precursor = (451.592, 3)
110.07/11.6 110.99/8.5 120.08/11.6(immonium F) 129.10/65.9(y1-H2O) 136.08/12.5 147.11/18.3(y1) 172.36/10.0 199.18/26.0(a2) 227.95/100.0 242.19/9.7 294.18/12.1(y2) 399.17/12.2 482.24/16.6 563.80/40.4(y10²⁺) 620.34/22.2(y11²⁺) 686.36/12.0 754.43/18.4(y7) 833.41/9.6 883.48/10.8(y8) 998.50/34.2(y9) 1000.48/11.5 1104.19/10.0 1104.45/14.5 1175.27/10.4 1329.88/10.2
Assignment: ILKDEGGKAFFK [confident]
PTMs: none; Explained intensity: 50%; Bond coverage: 7 of 11; Measured neutral mass: 1351.754 Da

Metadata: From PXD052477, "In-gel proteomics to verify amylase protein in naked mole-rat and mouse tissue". Species in the dataset: Mus musculus and Heterocephalus glaber. Digested with trypsin. Note that the data were acquired on Orbitrap Exploris 480 with HCD fragmentation.